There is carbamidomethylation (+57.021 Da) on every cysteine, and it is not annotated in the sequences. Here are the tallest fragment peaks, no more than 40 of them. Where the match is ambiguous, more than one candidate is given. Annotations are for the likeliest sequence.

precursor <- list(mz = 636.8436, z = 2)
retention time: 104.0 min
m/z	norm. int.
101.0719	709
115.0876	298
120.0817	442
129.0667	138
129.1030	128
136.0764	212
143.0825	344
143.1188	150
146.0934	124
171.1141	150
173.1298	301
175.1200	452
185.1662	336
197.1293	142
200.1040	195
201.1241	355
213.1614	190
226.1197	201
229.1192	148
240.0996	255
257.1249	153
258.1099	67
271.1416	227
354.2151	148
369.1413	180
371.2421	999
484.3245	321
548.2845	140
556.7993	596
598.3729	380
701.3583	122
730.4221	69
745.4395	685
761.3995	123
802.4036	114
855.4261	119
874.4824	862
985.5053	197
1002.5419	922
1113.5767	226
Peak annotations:
y1+ +R	175.12
y3+ +PV	371.24
y4+ +L	484.32
y5+ +N	598.37
y6+ +F	745.44
y7+ +E	874.48
y8+ +Q	1002.54
b2+ +AA	143.08
b3+ +Q	271.14
y3-NH3+	354.22
y9-NH3+	1113.58
y9-H2O++	556.80
a2+	115.09
int. PV	197.13
int. AQ	200.10
int. QE-H2O	240.10
int. QQ	257.12
int. QE	258.11
Q immonium	101.07
F immonium	120.08
Best candidate: AAQQEFNLPVR - 99%
Modifications: none | Molecular formula: C56H89N17O17 | Calculated monoisotopic mass: 1271.6622 Da | Precursor error: +8.2 ppm | Explained intensity: 71% | Bonds covered: 8 of 10 | Protein's organism: Homo sapiens

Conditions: The sample material stems from Homo sapiens. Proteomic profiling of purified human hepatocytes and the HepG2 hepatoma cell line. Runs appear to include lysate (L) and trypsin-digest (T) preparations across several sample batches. Sample conditions: method: Q Exactive, LC-MS/MS. The data were collected using HCD fragmentation.